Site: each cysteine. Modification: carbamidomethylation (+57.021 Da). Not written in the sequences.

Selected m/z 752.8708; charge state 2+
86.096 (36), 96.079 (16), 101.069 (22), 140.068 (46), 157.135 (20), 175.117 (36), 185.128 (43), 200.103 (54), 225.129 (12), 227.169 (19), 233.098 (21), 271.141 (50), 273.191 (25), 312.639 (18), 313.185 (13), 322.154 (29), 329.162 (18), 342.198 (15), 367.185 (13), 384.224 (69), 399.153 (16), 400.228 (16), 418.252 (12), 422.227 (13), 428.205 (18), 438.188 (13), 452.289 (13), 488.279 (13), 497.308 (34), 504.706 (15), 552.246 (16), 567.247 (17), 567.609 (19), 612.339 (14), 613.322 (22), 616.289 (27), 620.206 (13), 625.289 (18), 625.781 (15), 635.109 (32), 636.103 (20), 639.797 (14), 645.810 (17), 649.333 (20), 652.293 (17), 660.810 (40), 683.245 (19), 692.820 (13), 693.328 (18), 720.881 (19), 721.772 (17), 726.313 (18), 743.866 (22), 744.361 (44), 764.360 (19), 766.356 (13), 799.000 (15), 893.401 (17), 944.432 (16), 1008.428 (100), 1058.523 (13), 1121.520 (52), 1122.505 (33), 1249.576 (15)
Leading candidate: LAAQIDEDDLVM(+15.99)R
Confidence in the match: almost certain
Close rivals: none
Elemental formula: C62H105N17O24S
Calculated mass: 1503.7239 Da
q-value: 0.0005
Protein: NADH dehydrogenase (nuoB, I3R385)
Taxon: Haloferax mediterranei
Peak labels: y8+ 1008.428; b4+ 384.224; int AQ 200.103; y9+ 1121.520; int AAQ 271.141; precursor-NH3++ 744.361; b2+ 185.128; y11++ 660.810; immonium L/I 86.096; y1+ 175.117; b5+ 497.308; y2+ 322.154; y10-H2O++ 616.289; immonium Q 101.069; precursor-H2O++ 743.866; a2+ 157.135; y5+ 649.333; y6+ 764.360; y10++ 625.289; y7+ 893.401; y11-NH3++ 652.293; y8-CH4SO+ 944.432; y10+ 1249.576; b6+ 612.339; int AQI 313.185

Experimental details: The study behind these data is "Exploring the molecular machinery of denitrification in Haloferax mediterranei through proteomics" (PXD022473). Material from Haloferax mediterranei ATCC 33500 was analysed. Sample conditions: strain: R-4 (ATCC 33500); material: membrane fraction (detergent micelles); genotype: wild type; treatment: anaerobic with 50 mM nitrate (denitrifying); time: 6 days anaerobic incubation; medium: 20% salt water with 0.5% yeast extract; extract: Triton X-100 solubilised membrane proteins; method: reversed-phase peptide LC, positive ESI QTOF, Auto MS/MS. The proteins were cleaved with trypsin. MS2 fragmentation method: CID.